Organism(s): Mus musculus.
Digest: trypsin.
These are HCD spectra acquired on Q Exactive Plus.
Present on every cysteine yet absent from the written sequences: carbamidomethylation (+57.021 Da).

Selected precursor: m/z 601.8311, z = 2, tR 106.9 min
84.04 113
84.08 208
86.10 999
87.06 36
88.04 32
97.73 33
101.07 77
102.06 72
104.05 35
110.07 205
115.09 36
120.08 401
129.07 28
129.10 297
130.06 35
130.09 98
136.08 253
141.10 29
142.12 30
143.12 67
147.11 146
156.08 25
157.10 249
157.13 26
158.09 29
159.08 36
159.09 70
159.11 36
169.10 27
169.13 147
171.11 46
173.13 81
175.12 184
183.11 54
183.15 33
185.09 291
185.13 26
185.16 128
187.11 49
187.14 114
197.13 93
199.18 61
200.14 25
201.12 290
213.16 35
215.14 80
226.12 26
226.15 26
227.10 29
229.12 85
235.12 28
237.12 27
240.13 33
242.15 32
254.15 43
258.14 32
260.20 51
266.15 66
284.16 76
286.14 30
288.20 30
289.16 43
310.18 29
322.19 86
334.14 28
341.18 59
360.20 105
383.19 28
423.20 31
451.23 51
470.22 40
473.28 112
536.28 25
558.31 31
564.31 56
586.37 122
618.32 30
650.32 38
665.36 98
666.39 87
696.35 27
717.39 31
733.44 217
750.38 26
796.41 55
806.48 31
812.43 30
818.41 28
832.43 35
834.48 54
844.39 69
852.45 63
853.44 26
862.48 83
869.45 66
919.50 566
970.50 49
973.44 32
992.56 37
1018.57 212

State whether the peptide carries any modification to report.
No reportable modification.

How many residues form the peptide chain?
12 residues in total.

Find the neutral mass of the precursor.
Result 1201.648 Da; calc: (m/z − 1.00728) × 2.

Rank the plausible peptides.
SPVGEFLLAGGR
Match confidence: 0.99

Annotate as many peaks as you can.
84.04 [immonium E-H2O], 86.10 [immonium L/I], 101.07 [internal AG-CO], 102.06 [immonium E], 120.08 [immonium F], 129.07 [internal AG], 157.10 [a2], 157.13 [internal LA-CO], 158.09 [y1-NH3], 169.13 [internal PV-CO], 175.12 [y1], 185.09 [b2], 185.13 [internal LA], 197.13 [internal PV], 242.15 [internal LAG], 254.15 [internal PVG], 266.15 [b3-H2O], 284.16 [b3], 286.14 [internal VGE], 289.16 [y3], 334.14 [internal GEF], 341.18 [b4], 360.20 [y4], 383.19 [internal PVGE], 470.22 [b5], 473.28 [y5], 558.31 [y11^2], 586.37 [y6], 733.44 [y7], 862.48 [y8], 919.50 [y9], 1018.57 [y10]